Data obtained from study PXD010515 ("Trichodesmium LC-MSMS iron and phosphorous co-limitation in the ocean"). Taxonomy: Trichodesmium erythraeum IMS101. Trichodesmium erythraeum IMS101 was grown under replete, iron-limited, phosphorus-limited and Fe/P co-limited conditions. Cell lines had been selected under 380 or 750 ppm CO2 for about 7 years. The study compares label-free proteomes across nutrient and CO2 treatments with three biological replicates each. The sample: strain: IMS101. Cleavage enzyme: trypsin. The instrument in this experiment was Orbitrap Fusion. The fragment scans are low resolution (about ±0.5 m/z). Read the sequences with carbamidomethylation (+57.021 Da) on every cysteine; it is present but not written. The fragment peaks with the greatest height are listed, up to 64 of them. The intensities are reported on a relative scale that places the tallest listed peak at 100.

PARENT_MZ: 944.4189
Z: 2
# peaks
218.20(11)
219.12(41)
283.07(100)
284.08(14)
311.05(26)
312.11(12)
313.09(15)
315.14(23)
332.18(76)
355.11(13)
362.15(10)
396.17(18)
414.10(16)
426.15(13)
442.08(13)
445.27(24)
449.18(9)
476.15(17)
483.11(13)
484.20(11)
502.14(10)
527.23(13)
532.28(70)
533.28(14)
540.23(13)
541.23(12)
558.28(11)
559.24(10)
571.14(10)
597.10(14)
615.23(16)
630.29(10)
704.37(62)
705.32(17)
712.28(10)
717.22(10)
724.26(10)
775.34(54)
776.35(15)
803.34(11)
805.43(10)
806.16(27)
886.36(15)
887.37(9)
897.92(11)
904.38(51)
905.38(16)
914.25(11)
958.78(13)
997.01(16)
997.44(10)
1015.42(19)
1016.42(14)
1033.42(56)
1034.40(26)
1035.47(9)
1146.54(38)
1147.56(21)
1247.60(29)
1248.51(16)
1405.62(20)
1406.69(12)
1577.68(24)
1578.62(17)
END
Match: M[Oxidation]YN[Deamidated]GGTTLEEAGDSINAK, secure
Elemental formula: C77H122N20O33S
Calculated monoisotopic mass: 1886.8204 Da
Protein: Nitrogenase molybdenum-iron protein beta chain (nifK, O84930)
Species: Trichodesmium erythraeum
Measured neutral mass: 1886.823 Da
Stretches of unproven order: M1-Y2, G12-D13, A17-K18
Peak annotations:
* 218.20 = y2
* 283.07 = a2
* 311.05 = b2
* 315.14 = y3-NH3
* 332.18 = y3
* 426.15 = b3
* 445.27 = y4
* 483.11 = b4
* 532.28 = y5
* 533.28 = y5 isotope
* 540.23 = b5
* 630.29 = y6-NH3
* 704.37 = y7
* 705.32 = y7 isotope
* 724.26 = b7-H2O
* 775.34 = y8
* 776.35 = y8 isotope
* 886.36 = y9-H2O
* 904.38 = y9
* 905.38 = y9 isotope
* 1015.42 = y10-H2O
* 1033.42 = y10
* 1034.40 = y10 isotope
* 1146.54 = y11
* 1147.56 = y11 isotope
* 1247.60 = y12
* 1248.51 = y12 isotope
* 1405.62 = y14
* 1406.69 = y14 isotope
* 1577.68 = y16
* 1578.62 = y16 isotope